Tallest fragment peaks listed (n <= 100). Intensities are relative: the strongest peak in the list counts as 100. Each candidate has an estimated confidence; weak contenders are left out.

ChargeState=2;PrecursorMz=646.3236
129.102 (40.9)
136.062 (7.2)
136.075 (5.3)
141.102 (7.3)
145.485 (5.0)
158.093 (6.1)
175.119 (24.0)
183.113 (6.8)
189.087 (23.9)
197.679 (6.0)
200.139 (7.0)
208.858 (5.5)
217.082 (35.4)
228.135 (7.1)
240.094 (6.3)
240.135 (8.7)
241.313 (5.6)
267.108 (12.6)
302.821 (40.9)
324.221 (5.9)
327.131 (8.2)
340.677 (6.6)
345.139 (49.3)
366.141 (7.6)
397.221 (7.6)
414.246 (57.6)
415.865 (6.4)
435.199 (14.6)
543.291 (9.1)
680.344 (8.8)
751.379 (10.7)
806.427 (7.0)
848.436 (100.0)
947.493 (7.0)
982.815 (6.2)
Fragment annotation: y1 +R at 175.12; y4 +PAA at 414.25; y5 +E at 543.29; y6 +H at 680.34; y6++ at 340.68; y7 +A at 751.38; y8 +P at 848.44; y9 +V at 947.49; b2 +SE at 217.08; b3 +Q at 345.14; y1-NH3 at 158.09; y4-NH3 at 397.22; b3-H2O at 327.13; a2 at 189.09; int(QV-CO) at 200.14; int(QV) at 228.14; int(PAA) at 240.14; int(HE) at 267.11; int(PAHE) at 435.20
ID: SEQVPAHEPAAR
Confidence: 99%
Alternative assignments: none close
Mods: none
Formula: C54H86N18O19
Mass error: +0.8 ppm
Share of listed intensity explained: 70%
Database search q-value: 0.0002
Order taken from the database: S1-E2, P9-A11

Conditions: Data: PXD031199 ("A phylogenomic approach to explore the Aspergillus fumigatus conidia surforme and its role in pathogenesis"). Conditions of this sample: material: conidial surface peptides (trypsin shaving); medium: potato dextrose agar. The protein sample was treated with trypsin for digestion. Recorded on Q Exactive HF.